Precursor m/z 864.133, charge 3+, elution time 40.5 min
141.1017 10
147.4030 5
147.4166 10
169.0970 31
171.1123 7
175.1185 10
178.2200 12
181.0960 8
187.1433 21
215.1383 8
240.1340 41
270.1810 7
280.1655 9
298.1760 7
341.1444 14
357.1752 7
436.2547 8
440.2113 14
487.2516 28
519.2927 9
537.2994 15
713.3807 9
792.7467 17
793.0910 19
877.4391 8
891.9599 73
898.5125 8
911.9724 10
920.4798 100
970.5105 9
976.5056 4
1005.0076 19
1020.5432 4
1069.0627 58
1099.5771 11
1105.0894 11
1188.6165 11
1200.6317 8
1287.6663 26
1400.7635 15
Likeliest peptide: TLPAAPTVPQDVISTSNSSSHLLVR (fairly confident, 90%)
PTMs: none
Chemical formula: C112H188N32O38
Share of listed intensity explained: 68%
Cleavages seen: 10 of 24
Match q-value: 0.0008
Measured neutral mass: 2589.377 Da
Order not shown by the fragments: T1-L2, P3-A5, T7-V8, P9-V12, S16-N17, S18-V24
Fragment annotation: y1 175.1185, y8 898.5125, y10 1099.5771, y11 1200.6317, y12 1287.6663, y13 1400.7635, y17^2 920.4798, y19^2 1020.5432, y20^2 1069.0627, y23^2 1188.6165, y23^3 792.7467, b2 215.1383, y17-17^2 911.9724, b5-18 436.2547, a2 187.1433, int(PA-28) 141.1017, int(PA) 169.0970, int(PAA) 240.1340, int(PTV-18) 280.1655, int(PTV) 298.1760, int(PQD) 341.1444, int(VPQD) 440.2113, int(PAAPTV) 537.2994, y23^3 iso1 793.0910

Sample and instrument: Recorded for this sample: run type: standard; material: synthetic tryptic peptide pool. The spectra come from Orbitrap Fusion ETD, and fragmentation was by HCD. The peptides are synthetic standards.